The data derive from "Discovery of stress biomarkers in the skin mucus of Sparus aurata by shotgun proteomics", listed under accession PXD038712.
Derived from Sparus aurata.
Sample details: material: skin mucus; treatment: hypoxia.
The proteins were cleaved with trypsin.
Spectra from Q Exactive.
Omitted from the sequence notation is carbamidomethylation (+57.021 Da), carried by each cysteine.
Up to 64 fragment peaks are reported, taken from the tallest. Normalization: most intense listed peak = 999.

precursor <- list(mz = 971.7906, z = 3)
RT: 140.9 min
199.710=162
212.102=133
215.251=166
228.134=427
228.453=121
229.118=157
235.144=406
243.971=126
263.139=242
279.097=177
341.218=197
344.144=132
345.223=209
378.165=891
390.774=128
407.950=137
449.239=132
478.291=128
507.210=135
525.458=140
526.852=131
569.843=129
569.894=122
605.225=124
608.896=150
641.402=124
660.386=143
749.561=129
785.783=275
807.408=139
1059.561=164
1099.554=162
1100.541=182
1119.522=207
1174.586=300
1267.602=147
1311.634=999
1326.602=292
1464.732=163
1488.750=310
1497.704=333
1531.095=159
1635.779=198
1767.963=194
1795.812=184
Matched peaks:
1099.554: y9
1311.634: y11
1497.704: y12
263.139: b2
378.165: b3
235.144: a2
344.144: internal DVE
507.210: internal YDVE
Peptide candidates:
1. VYDVEATDLLCHWPDTYNFINTAR | 60%
2. none of these | 40%
Neutral mass: 2912.350 Da
Probable co-eluting peptide: LNIISNLDCVNEVIGIR, 2+, precursor 971.53. Ions: b2 228.134, b3 341.218, y3 345.223, y9 1059.561, y10 1174.586, y13 1488.750